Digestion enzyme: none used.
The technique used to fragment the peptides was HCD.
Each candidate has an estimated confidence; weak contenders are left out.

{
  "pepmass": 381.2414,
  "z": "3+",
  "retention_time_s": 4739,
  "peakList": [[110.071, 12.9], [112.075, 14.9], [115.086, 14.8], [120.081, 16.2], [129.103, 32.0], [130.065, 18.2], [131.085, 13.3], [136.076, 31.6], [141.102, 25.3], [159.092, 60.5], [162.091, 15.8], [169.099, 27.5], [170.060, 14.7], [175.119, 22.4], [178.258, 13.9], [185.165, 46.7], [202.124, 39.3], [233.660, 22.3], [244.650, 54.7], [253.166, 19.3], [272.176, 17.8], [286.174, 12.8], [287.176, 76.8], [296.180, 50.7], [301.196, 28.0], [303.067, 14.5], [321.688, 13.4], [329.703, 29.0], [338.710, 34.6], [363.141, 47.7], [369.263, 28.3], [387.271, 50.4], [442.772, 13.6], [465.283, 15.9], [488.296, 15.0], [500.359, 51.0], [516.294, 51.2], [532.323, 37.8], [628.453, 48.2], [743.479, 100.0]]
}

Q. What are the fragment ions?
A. 175.119 y1 +R; 387.271 y3 +VL; 500.359 y4 +I; 628.453 y5 +K; 743.479 y6 +D; 465.283 y7 2+ +W; 321.688 b5 2+; 369.263 y3-H2O; 185.165 a2; 159.092 W immonium

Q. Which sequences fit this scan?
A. VLWDKIVLR
Est. probability: 0.99

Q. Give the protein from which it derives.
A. Signal peptidase complex subunit 3 (SPCS3, P61009), residues 104 to 112.